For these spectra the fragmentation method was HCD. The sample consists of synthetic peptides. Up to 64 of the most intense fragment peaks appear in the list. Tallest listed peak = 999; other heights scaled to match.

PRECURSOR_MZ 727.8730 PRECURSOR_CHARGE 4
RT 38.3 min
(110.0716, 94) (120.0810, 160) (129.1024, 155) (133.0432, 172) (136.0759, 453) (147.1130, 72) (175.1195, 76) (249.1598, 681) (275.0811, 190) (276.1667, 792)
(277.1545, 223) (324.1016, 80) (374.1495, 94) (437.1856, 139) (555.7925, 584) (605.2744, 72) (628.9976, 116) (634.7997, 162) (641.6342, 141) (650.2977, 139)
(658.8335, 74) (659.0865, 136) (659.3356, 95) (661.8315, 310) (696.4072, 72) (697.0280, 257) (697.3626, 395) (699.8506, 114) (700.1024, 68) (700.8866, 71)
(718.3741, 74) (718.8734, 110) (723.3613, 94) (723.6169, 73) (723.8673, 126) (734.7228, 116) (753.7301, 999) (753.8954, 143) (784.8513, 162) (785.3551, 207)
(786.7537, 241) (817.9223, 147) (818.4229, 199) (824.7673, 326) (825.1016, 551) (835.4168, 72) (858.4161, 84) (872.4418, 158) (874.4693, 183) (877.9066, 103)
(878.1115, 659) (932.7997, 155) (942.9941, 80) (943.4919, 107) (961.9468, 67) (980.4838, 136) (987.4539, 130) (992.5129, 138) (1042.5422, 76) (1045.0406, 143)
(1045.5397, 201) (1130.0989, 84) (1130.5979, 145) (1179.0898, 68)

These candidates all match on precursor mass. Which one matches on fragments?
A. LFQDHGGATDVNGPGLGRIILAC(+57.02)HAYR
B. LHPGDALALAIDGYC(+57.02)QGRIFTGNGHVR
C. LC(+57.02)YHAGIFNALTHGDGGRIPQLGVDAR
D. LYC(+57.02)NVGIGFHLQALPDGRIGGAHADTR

Final answer: D, LYC(+57.02)NVGIGFHLQALPDGRIGGAHADTR. Ion types: b and y; matched: 1 for A, 2 for B, 3 for C and 21 for D.

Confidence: high
Explained peaks: 753.7301: y22^3, 276.1667: y2, 249.1598: a2, 878.1115: y25^3, 555.7925: y11^2, 825.1016: y24^3 13C, 136.0759: Y immonium, 697.3626: y20^3 13C, 824.7673: y24^3, 661.8315: y13^2, 697.0280: y20^3, 786.7537: y23^3, 277.1545: b2, 1045.5397: y20^2 13C, 818.4229: y16^2 13C, 275.0811: int(C(+57.02)N), 874.4693: y17^2, 133.0432: C(cam) immonium, 120.0810: F immonium, 817.9223: y16^2, 1130.5979: y22^2 13C, 1045.0406: y20^2, 753.8954: y15^2, 650.2977: b5, 437.1856: b3, 659.0865: y25^4 13C, 723.8673: p-NH3^4 13C, 628.9976: y18^3, 734.7228: y21^3, 718.8734: y14^2 13C, 943.4919: y18^2 13C, 659.3356: y25^4 13C2, 374.1495: int(C(+57.02)NV), 110.0716: H immonium, 1130.0989: y22^2, 942.9941: y18^2, 324.1016: int(YC(+57.02)), 175.1195: y1, 658.8335: y25^4, 718.3741: y14^2, 723.6169: p-NH3^4